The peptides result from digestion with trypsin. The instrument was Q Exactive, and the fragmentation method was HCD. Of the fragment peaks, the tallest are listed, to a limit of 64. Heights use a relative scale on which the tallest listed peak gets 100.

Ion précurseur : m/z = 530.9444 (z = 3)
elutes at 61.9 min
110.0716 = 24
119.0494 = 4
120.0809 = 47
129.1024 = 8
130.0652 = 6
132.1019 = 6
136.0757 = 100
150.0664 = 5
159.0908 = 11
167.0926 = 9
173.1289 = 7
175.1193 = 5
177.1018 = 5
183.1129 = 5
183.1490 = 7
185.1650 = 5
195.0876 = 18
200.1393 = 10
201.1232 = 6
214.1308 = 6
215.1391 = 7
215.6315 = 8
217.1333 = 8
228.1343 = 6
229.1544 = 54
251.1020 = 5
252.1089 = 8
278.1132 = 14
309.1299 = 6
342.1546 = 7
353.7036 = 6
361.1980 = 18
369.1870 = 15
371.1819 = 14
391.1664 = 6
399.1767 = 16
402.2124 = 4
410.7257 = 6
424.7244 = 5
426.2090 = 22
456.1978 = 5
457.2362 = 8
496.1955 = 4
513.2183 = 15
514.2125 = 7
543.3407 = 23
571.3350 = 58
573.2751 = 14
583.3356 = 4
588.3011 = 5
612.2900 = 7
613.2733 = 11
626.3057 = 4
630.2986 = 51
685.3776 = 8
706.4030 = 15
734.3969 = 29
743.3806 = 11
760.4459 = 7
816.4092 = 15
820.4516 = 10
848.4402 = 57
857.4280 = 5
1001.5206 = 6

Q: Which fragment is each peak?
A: {"369.1870": "y3", "426.2090": "y4", "573.2751": "y5", "630.2986": "y6", "743.3806": "y7", "857.4280": "y8", "214.1308": "b2", "361.1980": "b3", "571.3350": "b5", "734.3969": "b6", "848.4402": "b7", "424.7244": "b7++", "613.2733": "y6-NH3", "1001.5206": "b9-NH3", "543.3407": "a5", "706.4030": "a6", "167.0926": "internal GH-CO", "195.0876": "internal GH", "200.1393": "internal NL-CO", "228.1343": "internal NL", "252.1089": "internal HN", "278.1132": "internal YN", "309.1299": "internal GHN", "342.1546": "internal FGH", "399.1767": "internal GFGH", "456.1978": "internal FGHN", "110.0716": "immonium H", "120.0809": "immonium F", "136.0757": "immonium Y"}

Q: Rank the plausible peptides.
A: {"GRFPLYNLGFGHNV": "almost certain"}

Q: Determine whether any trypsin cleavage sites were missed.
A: Number missed: 1, directly after R2.

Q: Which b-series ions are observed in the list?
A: b2, b3, b5, b6 and b7.